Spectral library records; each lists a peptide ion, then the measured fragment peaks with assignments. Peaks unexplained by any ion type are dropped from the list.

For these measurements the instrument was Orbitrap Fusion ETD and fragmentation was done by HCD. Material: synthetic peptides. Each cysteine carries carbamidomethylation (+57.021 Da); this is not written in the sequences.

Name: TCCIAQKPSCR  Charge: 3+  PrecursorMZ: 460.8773
101.071 -> 5 "imm Q"; 133.043 -> 15 "imm C(cam)";
200.103 -> 5 "AQ internal"; 234.090 -> 6 "a2";
246.127 -> 26 "CI-CO internal"; 260.120 -> 8 "y4 2+";
262.085 -> 21 "b2"; 274.121 -> 11 "CI internal";
321.068 -> 9 "CC internal"; 324.168 -> 7 "y5 2+";
345.158 -> 7 "CIA internal"; 379.683 -> 5 "y6-NH3 2+";
422.114 -> 7 "b3"; 422.181 -> 7 "y3";
423.715 -> 21 "y7 2+"; 427.194 -> 9 "y10 3+";
434.151 -> 6 "CCI internal"; 473.213 -> 5 "CIAQ internal";
480.257 -> 15 "y8 2+"; 519.234 -> 100 "y4";
551.760 -> 9 "y9-NH3 2+"; 560.273 -> 69 "y9 2+";
631.776 -> 6 "y10-NH3 2+"; 640.287 -> 39 "y10 2+";
647.328 -> 20 "y5"; 775.386 -> 11 "y6";
846.424 -> 26 "y7"
P(correct): 99%

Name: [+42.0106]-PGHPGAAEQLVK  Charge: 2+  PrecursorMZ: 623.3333
110.071 -> 28 "imm H"; 129.102 -> 17 "y1-H2O";
130.086 -> 6 "y1-NH3"; 140.070 -> 8 "b1";
147.113 -> 21 "y1"; 246.181 -> 9 "y2";
306.155 -> 67 "a3"; 334.150 -> 51 "b3";
525.290 -> 7 "y10 2+"; 614.321 -> 8 "precursor-H2O 2+";
815.451 -> 7 "y8"; 887.398 -> 17 "b9";
912.514 -> 100 "y9"; 1000.485 -> 11 "b10"
P(correct): 99%

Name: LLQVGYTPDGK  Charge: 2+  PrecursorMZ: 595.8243
101.071 -> 31 "imm Q"; 129.102 -> 7 "y1-H2O";
136.076 -> 11 "imm Y"; 199.180 -> 67 "a2";
200.139 -> 16 "QV-CO internal"; 204.134 -> 26 "y2";
227.175 -> 32 "b2"; 228.134 -> 9 "QV internal";
242.150 -> 18 "LQ internal"; 319.160 -> 8 "y3";
355.233 -> 53 "b3"; 398.202 -> 14 "y4-H2O";
416.213 -> 99 "y4"; 454.303 -> 5 "b4";
473.734 -> 54 "y9-H2O 2+"; 499.250 -> 5 "y5-H2O";
517.262 -> 36 "y5"; 680.325 -> 12 "y6";
719.333 -> 6 "y7-H2O"; 737.346 -> 100 "y7";
836.414 -> 67 "y8"; 946.464 -> 8 "y9-H2O";
947.447 -> 31 "y9-NH3"; 964.475 -> 27 "y9";
1077.555 -> 5 "y10"
P(correct): 99%

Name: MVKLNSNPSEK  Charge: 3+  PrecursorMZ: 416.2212
104.053 -> 41 "imm M"; 129.102 -> 60 "y1-H2O";
130.086 -> 9 "y1-NH3"; 147.113 -> 15 "y1";
203.121 -> 44 "a2"; 228.171 -> 9 "VK internal";
230.624 -> 32 "y4 2+"; 231.117 -> 10 "b2";
258.145 -> 11 "y2-H2O"; 276.155 -> 12 "y2";
296.124 -> 11 "PSE-H2O internal"; 314.135 -> 10 "PSE internal";
363.187 -> 27 "y3"; 442.228 -> 13 "y4-H2O";
460.239 -> 100 "y4"; 472.296 -> 6 "b4";
500.258 -> 10 "y9-NH3 2+"; 508.772 -> 35 "y9 2+";
549.795 -> 6 "y10-NH3 2+"; 558.306 -> 24 "y10 2+";
574.281 -> 7 "y5"; 586.342 -> 5 "b5";
655.359 -> 6 "b6-H2O"; 661.314 -> 9 "y6";
673.368 -> 9 "b6"; 775.356 -> 17 "y7";
871.416 -> 5 "y8-NH3"; 888.441 -> 31 "y8"
P(correct): 99%